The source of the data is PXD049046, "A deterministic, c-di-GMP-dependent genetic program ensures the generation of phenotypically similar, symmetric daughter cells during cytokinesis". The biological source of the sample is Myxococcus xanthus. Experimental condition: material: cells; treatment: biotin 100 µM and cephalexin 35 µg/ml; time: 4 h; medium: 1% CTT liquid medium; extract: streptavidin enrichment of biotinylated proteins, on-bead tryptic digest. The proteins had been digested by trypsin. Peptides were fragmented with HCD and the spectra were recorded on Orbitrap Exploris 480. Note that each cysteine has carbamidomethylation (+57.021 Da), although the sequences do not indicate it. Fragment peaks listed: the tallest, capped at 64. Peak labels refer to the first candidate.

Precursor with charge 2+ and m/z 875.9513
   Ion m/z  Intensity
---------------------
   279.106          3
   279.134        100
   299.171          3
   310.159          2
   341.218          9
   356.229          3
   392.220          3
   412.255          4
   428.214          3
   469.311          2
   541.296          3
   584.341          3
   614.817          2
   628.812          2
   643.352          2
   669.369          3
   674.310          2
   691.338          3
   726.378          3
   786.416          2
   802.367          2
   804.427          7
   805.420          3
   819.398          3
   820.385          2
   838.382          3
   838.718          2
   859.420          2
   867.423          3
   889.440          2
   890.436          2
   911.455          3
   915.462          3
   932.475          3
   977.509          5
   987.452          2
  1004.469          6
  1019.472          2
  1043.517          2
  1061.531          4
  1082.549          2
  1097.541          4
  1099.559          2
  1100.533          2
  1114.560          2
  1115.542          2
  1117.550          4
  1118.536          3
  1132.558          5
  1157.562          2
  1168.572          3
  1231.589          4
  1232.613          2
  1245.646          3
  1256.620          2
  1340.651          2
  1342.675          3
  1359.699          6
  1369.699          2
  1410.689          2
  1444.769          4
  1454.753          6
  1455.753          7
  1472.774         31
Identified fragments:
279.13: y_2
392.22: y_3
1082.55: y_9
1410.69: y_12
341.22: b_3
412.26: b_4
541.30: b_5
726.38: b_7
889.44: b_8
1004.47: b_9
1117.55: b_10
1231.59: b_11
1359.70: b_12
1472.77: b_13
1100.53: b_10-NH3
1342.68: b_12-NH3
1454.75: b_13-H2O
1455.75: b_13-NH3
1444.77: a_13
299.17: internal NLA
356.23: internal LNK
428.21: internal NLAE
469.31: internal LNKI
890.44: b_8 iso1
Possible identities: {"INLAEQGYDLNKIPY": 0.99}
Chemical formula: C80H123N19O25 | Mass error: -3.3 ppm | Intensity explained: 67% | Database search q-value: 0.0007 | Species: Myxococcus xanthus | Residues the ladder does not order: I1-L3, P14-Y15